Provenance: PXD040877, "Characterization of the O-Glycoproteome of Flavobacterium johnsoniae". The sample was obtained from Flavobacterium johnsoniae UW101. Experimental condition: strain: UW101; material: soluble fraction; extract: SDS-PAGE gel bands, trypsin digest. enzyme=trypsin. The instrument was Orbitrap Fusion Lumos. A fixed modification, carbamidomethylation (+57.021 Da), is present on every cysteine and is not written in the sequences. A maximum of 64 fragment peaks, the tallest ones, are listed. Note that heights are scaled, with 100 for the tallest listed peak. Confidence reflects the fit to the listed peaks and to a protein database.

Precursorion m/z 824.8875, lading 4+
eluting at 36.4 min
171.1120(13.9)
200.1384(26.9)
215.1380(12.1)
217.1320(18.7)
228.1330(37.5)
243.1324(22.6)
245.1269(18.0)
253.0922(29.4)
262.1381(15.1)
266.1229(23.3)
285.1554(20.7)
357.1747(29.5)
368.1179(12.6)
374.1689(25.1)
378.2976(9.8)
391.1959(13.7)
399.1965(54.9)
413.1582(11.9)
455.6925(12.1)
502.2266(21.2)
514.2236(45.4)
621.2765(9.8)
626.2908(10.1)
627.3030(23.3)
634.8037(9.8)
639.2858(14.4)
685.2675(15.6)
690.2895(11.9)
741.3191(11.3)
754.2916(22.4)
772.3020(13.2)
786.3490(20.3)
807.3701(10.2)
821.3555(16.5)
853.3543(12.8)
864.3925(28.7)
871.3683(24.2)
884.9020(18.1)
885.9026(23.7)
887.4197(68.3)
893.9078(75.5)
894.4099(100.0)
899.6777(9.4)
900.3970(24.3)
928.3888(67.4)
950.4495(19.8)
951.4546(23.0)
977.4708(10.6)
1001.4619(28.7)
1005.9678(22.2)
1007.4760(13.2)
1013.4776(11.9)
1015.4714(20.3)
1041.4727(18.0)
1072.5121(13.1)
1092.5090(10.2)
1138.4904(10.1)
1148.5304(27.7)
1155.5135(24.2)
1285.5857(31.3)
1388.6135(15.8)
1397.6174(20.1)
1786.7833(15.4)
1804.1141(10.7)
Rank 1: GAHM(ox)GGGTSVGLNIELPFEQHFNPYIDHDK
P(correct): 0.99
Next best: -
PTMs: oxidation on M4
Formula: C146H214N40O46S
Theoretical neutral mass: 3295.5357 Da
Matched intensity: 84%
Cleavages seen: 19 of 29
Protein: Cytokinin riboside 5'-monophosphate phosphoribohydrolase (Fjoh_4510, A5FBB5)
Neutral mass: 3295.521 Da
Interpreted peaks:
ion	m/z
internal GL	171.11
internal LN-CO	200.14
internal IE-CO	215.14
internal PF-CO	217.13
internal LN	228.13
internal IE	243.13
internal PF	245.13
internal DH	253.09
y2	262.14
b3	266.12
internal GLN	285.16
internal NIE	357.17
internal DHD	368.12
internal PFE	374.17
y3	399.20
b4	413.16
b11-H2O(2+)	455.69
internal PFEQ	502.23
y4	514.22
b14-NH3(2+)	626.29
y5	627.30
b14(2+)	634.80
internal PFEQH	639.29
b8	685.27
internal PYIDHD	741.32
b9-H2O	754.29
b9	772.30
internal PFEQHF	786.35
b10-CH4SO	807.37
b10-H2O	853.35
b11-CH4SO	864.39
b10	871.37
y14-H2O(2+)	884.90
y7	887.42
y14(2+)	893.91
y14(2+) 13C	894.41
a11	900.40
b11	928.39
y15(2+)	950.45
b12-CH4SO	977.47
y8	1001.46
y16-H2O(2+)	1005.97
a12	1013.48
b12	1041.47
b13-NH3	1138.49
y9	1148.53
b13	1155.51
y10	1285.59